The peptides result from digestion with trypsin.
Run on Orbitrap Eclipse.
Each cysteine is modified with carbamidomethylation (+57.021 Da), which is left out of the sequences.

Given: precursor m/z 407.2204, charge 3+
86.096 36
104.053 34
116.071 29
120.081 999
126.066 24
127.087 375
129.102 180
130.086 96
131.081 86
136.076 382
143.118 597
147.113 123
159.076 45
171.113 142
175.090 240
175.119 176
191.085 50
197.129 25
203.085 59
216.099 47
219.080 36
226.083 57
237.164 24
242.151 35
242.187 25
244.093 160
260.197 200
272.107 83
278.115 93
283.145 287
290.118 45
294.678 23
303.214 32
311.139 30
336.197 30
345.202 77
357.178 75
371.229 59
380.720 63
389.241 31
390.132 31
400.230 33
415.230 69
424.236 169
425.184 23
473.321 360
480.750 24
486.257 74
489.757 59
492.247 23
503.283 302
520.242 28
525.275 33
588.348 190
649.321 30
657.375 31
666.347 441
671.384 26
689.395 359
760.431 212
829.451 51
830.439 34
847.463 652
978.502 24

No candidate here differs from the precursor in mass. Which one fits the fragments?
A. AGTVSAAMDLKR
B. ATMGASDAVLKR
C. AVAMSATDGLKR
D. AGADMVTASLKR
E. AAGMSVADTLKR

Answer: C

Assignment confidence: very high
Annotation:
86.096,immonium L/I
104.053,immonium M
131.081,SA-28 internal
143.118,a2
159.076,SA internal
171.113,b2
175.090,AM-28 internal
175.119,y1
191.085,MS-28 internal
203.085,AM internal
219.080,MS internal
237.164,y4^2
242.151,b3
242.187,LK internal
272.107,AMS-18 internal
290.118,AMS internal
294.678,y5^2
303.214,y2
336.197,y6-18^2
345.202,y6^2
380.720,y7^2
415.230,y8-18^2
424.236,y8^2
473.321,y4
480.750,y9-18^2
489.757,y9^2
525.275,y10^2
588.348,y5
671.384,y6-18
689.395,y6
760.431,y7
829.451,y8-18
830.439,y8-17
847.463,y8
978.502,y9